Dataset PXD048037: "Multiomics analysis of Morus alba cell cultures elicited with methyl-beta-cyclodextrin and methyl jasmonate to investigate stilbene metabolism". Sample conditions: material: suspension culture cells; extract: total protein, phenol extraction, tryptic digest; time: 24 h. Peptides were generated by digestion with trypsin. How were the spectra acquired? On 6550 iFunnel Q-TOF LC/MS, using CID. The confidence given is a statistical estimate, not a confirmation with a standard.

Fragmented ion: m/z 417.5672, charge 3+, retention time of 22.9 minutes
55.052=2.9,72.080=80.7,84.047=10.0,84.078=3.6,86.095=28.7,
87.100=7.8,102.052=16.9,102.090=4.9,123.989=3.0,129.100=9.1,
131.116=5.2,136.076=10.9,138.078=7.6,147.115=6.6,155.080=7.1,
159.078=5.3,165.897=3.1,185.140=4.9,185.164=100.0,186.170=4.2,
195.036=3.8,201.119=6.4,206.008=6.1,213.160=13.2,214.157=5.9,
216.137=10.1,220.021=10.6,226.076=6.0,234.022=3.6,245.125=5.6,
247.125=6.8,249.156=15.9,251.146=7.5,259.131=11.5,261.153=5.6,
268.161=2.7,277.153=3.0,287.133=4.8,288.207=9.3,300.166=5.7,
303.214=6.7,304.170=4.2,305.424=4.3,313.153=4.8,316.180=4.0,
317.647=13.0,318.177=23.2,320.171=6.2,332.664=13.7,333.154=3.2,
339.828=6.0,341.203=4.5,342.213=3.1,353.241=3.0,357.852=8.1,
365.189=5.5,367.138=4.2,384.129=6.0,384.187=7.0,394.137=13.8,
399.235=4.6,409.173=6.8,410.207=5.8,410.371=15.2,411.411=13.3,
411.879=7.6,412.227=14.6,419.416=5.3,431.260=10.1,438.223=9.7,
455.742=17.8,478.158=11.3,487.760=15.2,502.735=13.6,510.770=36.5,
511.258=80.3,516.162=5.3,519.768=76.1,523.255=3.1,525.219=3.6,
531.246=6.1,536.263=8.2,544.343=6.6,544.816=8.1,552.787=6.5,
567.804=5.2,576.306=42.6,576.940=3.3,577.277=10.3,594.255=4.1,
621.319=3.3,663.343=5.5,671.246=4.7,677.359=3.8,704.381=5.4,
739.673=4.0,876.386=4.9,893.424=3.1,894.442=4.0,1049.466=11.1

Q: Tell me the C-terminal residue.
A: Lysine, K.

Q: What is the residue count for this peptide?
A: Residue count: 11.

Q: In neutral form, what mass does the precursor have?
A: Take the m/z, subtract 1.00728, multiply what remains by 3, and you get 1249.680 Da.

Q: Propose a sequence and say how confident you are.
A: VIQDNHIINGK
Probability: 0.99

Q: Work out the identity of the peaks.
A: 147.115 -> y1 | 318.177 -> y3 | 431.260 -> y4 | 216.137 -> y4^2 | 544.343 -> y5 | 341.203 -> y6^2 | 455.742 -> y8^2 | 519.768 -> y9^2 | 576.306 -> y10^2 | 213.160 -> b2 | 552.787 -> b10^2 | 129.100 -> y1-18 | 300.166 -> y3-18 | 510.770 -> y9-18^2 | 511.258 -> y9-17^2 | 567.804 -> y10-17^2 | 185.164 -> a2 | 365.189 -> int(NHI) | 367.138 -> int(DNH) | 72.080 -> Imm-V | 86.095 -> Imm-L/I

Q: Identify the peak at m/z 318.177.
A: The identity of the m/z 318.177 peak is y3: the last 3 residues (NGK), charge 1+.

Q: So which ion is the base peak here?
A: m/z 185.164 is identified as a2, representing the first 2 residues (VI), charge 1+, minus CO.

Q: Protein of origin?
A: Nuclear polyadenylated RNA-binding protein 4 (L484_020568, W9SBD2, Morus notabilis), residues 131 to 141.

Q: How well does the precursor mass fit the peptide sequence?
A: We calculate m/z 417.5666, so the error is +1.5 ppm.